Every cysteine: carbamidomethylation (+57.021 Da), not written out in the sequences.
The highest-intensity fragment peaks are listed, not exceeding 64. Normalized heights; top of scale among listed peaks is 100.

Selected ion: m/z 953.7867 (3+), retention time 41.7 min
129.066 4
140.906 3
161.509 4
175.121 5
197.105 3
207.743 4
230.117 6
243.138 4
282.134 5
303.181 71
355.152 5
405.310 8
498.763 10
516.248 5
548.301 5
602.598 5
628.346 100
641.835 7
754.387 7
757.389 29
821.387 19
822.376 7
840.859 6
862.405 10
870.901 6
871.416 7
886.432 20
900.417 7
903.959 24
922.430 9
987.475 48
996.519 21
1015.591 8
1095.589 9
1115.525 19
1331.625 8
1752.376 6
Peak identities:
129.066: int AG
175.121: y1
230.117: int TQ
243.138: int LE
303.181: y2
628.346: y5
757.389: b7
822.376: b15++
886.432: y7
987.475: y8
1115.525: y9
1331.625: y11
Assignment: [Carbamyl]-RKETAGALEVADDEDTQTEEPLDQR
Est. probability: 0.90
Could also be: none
Formula: C115H187N35O50 | Monoisotopic mass: 2858.3166 Da | Error: +7.6 ppm | Intensity explained: 61% | Bond coverage: 9 of 24 | Protein match: Doublecortin domain-containing protein 2B (DCDC2B, A2VCK2) | Protein positions: 295-319 | Stretches of unproven order: R1-A7, L8-E14, P21-D23

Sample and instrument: Sample: Homo sapiens. Digest: trypsin. Fragmentation: HCD.